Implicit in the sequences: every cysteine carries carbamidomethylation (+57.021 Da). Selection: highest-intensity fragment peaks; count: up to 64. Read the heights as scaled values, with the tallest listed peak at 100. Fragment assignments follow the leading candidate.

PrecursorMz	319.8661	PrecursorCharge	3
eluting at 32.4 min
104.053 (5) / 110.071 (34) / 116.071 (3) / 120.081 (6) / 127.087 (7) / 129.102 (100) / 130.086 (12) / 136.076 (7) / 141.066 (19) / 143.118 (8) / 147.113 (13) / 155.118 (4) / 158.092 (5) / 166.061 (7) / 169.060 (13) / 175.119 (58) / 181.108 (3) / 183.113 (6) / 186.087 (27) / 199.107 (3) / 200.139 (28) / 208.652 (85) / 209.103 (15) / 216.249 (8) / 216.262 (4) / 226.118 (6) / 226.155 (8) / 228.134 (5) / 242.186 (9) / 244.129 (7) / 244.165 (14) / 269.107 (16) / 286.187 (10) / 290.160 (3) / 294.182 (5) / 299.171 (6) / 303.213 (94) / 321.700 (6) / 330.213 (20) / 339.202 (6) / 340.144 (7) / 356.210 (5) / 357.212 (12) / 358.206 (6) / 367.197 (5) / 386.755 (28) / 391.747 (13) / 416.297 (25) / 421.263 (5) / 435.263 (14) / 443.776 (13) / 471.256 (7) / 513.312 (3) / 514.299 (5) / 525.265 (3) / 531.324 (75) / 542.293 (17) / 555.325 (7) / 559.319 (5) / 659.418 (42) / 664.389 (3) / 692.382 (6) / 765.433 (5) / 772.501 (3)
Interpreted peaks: 175.119 [y1], 303.213 [y2], 416.297 [y3], 208.652 [y3(2+)], 531.324 [y4], 659.418 [y5], 330.213 [y5(2+)], 772.501 [y6], 386.755 [y6(2+)], 443.776 [y7(2+)], 186.087 [b2], 299.171 [b3], 542.293 [b5], 286.187 [y2-NH3], 200.139 [y3-NH3(2+)], 513.312 [y4-H2O], 514.299 [y4-NH3], 321.700 [y5-NH3(2+)], 435.263 [y7-NH3(2+)], 169.060 [b2-NH3], 525.265 [b5-NH3], 158.092 [a2], 228.134 [int(NL)], 242.186 [int(LK)], 244.129 [int(KD)], 357.212 [int(LKD)], 471.256 [int(NLKD)]
Best hit: ANLKDIKR
Posterior probability: 99%
Close rivals: nothing close
Mods: none
Molecular formula: C41H76N14O12
Calculated monoisotopic mass: 956.5767 Da
Precursor mass error: -0.3 ppm
Order taken from the database: none

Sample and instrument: Conditions of this sample: organism: microbial mat metagenome (Epsilon- and Gammaproteobacteria); material: filamentous microbial biofilm; setting: shallow-water marine gas vent, about 3 m depth; extract: total protein, Laemmli buffer and urea, in-gel trypsin digest; method: label-free nanoLC-MS/MS, C18, Q Exactive HF, data-dependent acquisition. Cleaved with trypsin.